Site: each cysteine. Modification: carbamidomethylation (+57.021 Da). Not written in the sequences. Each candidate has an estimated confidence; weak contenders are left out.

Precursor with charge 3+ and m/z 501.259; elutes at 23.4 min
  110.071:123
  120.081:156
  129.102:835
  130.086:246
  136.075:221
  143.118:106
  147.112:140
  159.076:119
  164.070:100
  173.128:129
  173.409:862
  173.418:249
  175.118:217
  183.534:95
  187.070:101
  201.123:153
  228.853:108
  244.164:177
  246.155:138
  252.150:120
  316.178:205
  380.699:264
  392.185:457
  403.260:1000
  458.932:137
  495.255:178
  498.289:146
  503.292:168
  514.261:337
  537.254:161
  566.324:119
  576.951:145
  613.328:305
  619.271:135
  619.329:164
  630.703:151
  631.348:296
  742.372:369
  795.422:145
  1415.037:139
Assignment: REEVVEEGAKEAR
Estimated confidence: 99%
Molecular formula: C61H104N20O24 | Theoretical neutral mass: 1500.7532 Da | Matched intensity: 28% | Backbone bonds with an ion: 7 of 12 | From protein: Microtubule-associated protein 1A (MAP1A, P78559) | Protein positions: 337-349 | Species: Homo sapiens | Observed mass: 1500.755 Da | Order taken from the database: R1-V4, G8-A9, K10-E11
Assigned peaks: [(175.118, "y1"), (246.155, "y2"), (252.150, "y4 2+"), (316.178, "y6 2+"), (380.699, "y7 2+"), (495.255, "p-H2O 3+"), (503.292, "y4"), (514.261, "b4"), (613.328, "b5"), (631.348, "y6"), (742.372, "b6")]

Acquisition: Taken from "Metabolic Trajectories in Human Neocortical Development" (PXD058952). Sample from Homo sapiens. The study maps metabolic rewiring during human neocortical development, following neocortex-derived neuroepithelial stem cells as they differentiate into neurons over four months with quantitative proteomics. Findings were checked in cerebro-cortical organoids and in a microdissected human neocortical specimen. Protease used: trypsin. Instrument = Orbitrap Fusion; fragmentation = HCD.